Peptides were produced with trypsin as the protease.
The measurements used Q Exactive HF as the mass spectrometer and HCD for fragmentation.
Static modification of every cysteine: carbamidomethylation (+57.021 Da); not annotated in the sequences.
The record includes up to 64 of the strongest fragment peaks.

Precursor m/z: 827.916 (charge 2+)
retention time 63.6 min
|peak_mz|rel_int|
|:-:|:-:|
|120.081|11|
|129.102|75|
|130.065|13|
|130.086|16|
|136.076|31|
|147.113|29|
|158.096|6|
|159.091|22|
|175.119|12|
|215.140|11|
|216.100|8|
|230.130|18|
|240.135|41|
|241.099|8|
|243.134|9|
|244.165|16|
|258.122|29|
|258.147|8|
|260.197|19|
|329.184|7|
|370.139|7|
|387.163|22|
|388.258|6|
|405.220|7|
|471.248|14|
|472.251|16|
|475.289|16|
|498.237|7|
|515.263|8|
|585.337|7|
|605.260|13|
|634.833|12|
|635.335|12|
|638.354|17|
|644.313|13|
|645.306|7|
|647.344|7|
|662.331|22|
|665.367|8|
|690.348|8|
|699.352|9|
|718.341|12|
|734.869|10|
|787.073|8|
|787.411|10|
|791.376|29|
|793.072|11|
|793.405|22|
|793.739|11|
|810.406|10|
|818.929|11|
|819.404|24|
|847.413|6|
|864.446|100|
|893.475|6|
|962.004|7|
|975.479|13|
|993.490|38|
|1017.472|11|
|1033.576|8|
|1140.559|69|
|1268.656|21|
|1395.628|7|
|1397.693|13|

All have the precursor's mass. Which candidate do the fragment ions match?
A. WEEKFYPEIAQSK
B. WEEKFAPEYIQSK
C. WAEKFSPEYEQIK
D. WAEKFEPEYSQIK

Which one? D, WAEKFEPEYSQIK. Counting the matched b and y ions gives 2 for A, 7 for B, 15 for C and 20 for D.

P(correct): 99%
Ion assignments: 864.446 is y7, 129.102 is y1-H2O, 1140.559 is y9, 240.135 is EK-H2O internal, 993.490 is y8, 136.076 is imm Y, 147.113 is y1, 791.376 is b6, 258.122 is b2, 819.404 is precursor-NH3++, 159.091 is imm W, 387.163 is b3, 662.331 is b5, 1268.656 is y10, 260.197 is y2, 230.130 is a2, 638.354 is y5, 130.086 is y1-NH3, 475.289 is y4, 975.479 is y8-H2O, 1397.693 is y11, 605.260 is PEYSQ internal, 644.313 is b5-H2O, 635.335 is y10++ 13C, 634.833 is y10++, 718.341 is PEYSQI internal, 120.081 is imm F, 1017.472 is b8, 734.869 is y12++, 699.352 is y11++, 216.100 is SQ internal, 515.263 is b4, 690.348 is y11-H2O++, 258.147 is EK internal, 1395.628 is b11, 498.237 is b4-NH3, 329.184 is AEK internal, 645.306 is b5-NH3, 847.413 is y7-NH3, 388.258 is y3